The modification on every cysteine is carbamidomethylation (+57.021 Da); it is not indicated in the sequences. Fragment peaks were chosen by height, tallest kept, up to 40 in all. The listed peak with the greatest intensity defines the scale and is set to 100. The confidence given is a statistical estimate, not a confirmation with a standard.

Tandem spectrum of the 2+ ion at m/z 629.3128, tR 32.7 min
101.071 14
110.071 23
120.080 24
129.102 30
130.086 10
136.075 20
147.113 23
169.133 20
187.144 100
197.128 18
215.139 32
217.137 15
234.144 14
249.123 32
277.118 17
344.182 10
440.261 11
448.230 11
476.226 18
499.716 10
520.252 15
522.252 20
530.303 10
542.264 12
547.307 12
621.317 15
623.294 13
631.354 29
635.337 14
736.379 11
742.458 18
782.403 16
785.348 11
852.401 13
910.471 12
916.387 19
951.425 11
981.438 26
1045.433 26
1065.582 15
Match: [Gln->pyro-Glu]-QVQHFLSSNSK, firm
Modifications: cyclisation to pyroglutamate on the N-terminus | Precursor mass error: -3.1 ppm | Intensity explained: 31% | Backbone bonds with an ion: 5 of 10 | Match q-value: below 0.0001 | Residues the ladder does not order: Q1-H4, S7-N9
Interpreted peaks:
m/z 101.071: immonium Q
m/z 110.071: immonium H
m/z 120.080: immonium F
m/z 129.102: y1-H2O
m/z 130.086: y1-NH3
m/z 147.113: y1
m/z 234.144: y2
m/z 448.230: a4
m/z 476.226: b4
m/z 522.252: y5
m/z 623.294: b5
m/z 635.337: y6
m/z 736.379: b6
m/z 782.403: y7
Likely interfering peptide: TIEMNETM[Oxidation]FK (2+), giving b2 215.139, b3 344.182, y4 542.264, y6 785.348, y7 916.387, y8 1045.433

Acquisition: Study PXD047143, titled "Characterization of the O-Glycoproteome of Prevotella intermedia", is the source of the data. Species sampled: Prevotella intermedia ATCC 25611 = DSM 20706. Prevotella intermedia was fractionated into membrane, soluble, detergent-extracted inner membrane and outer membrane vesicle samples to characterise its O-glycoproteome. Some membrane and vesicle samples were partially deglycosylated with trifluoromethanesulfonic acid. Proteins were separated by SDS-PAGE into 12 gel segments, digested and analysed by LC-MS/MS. Sample conditions: strain: ATCC 25611. For digestion, trypsin was used. Analysis was carried out on Orbitrap Fusion Lumos.